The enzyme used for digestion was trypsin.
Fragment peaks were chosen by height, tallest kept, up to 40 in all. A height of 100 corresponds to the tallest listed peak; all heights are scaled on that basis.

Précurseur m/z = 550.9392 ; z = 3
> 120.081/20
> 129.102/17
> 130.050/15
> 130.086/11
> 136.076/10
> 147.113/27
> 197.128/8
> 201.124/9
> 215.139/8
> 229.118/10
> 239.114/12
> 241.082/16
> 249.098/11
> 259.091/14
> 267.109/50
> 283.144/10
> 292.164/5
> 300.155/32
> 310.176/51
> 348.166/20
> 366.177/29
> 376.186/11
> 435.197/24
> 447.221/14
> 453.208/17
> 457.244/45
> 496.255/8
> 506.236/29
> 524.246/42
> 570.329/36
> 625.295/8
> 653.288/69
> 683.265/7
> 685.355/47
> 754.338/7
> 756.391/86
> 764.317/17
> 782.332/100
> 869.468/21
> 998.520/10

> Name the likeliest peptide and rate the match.
HEVSAEEIADIFYK
Assignment confidence: 0.99

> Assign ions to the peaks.
y1 at 147.113 | y2 at 310.176 | y3 at 457.244 | y4 at 570.329 | y5 at 685.355 | y6 at 756.391 | y7 at 869.468 | y8 at 998.520 | b2 at 267.109 | b3 at 366.177 | b4 at 453.208 | b5 at 524.246 | b6 at 653.288 | b7 at 782.332 | y1-H2O at 129.102 | y1-NH3 at 130.086 | y2-H2O at 292.164 | b2-H2O at 249.098 | b3-H2O at 348.166 | b4-H2O at 435.197 | b5-H2O at 506.236 | b7-H2O at 764.317 | a2 at 239.114 | a5 at 496.255 | a6 at 625.295 | a7 at 754.338 | internal-EV-CO at 201.124 | internal-EV at 229.118 | internal-EE-H2O at 241.082 | internal-EE at 259.091 | internal-IAD at 300.155 | internal-DIF at 376.186 | internal-ADIF at 447.221 | F immonium at 120.081 | Y immonium at 136.076

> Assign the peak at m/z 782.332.
The annotation at m/z 782.332 is b7, which stands for the first 7 residues (HEVSAEE), charge 1+.

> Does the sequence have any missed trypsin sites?
No missed sites.